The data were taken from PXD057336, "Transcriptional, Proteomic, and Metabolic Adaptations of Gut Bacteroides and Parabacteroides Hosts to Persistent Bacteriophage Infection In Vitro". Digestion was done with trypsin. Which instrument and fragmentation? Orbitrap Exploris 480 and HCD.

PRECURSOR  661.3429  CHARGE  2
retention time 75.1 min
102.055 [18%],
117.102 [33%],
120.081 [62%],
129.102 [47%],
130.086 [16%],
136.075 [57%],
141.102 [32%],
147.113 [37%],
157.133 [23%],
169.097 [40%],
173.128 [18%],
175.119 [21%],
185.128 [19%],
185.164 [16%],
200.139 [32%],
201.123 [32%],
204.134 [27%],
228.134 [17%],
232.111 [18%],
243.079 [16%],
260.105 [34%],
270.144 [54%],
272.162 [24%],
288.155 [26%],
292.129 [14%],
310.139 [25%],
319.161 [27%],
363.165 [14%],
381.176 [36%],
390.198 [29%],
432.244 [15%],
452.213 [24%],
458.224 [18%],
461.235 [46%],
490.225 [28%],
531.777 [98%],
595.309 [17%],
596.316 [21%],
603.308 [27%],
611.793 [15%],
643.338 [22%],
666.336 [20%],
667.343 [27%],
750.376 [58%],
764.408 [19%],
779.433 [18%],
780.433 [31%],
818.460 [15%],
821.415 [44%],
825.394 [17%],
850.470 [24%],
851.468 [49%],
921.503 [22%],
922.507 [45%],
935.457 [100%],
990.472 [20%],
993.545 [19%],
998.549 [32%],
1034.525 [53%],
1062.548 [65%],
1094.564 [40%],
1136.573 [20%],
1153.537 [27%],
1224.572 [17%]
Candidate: SSIVNAFIGEER
Certainty: confident
Modified residues: none | Elemental formula: C57H92N16O20 | Monoisotopic mass: 1320.6674 Da | Bond coverage: 7 of 11 | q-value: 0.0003
Matched peaks: 175.119 -> y1, 490.225 -> y4, 603.308 -> y5, 750.376 -> y6, 821.415 -> y7, 935.457 -> y8, 1034.525 -> y9, 288.155 -> b3, 270.144 -> b3-H2O, 102.055 -> imm(E), 120.081 -> imm(F)